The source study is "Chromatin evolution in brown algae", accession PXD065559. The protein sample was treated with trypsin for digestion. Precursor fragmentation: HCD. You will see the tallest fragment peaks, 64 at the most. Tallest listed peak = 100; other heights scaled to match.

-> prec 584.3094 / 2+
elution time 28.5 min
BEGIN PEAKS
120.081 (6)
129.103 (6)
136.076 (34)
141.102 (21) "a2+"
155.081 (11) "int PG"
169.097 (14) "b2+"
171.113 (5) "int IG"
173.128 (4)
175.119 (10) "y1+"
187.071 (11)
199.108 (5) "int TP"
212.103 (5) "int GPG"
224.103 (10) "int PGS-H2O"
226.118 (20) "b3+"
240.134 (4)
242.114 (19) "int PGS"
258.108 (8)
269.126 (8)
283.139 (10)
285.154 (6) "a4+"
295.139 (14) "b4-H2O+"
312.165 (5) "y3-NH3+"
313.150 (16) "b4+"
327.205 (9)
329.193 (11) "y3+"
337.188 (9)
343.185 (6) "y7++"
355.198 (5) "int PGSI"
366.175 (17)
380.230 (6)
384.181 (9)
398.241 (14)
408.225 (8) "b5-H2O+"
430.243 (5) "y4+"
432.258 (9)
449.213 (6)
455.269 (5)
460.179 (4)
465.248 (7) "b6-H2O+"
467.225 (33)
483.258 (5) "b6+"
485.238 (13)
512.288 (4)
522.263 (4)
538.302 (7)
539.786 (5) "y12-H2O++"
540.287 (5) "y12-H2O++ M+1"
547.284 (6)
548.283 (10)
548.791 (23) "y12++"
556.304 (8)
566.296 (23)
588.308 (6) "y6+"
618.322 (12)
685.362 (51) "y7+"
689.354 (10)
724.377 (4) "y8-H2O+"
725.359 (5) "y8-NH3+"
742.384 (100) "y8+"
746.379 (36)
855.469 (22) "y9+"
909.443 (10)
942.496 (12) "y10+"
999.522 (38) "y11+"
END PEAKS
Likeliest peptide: APGSIGPGTTPGR
Certainty: firm
Modifications: none; Matched intensity: 57%; Bond coverage: 10 of 12; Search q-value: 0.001; Precursor neutral mass: 1166.604 Da; Residues whose order the peaks leave open: G8-T9, P11-G12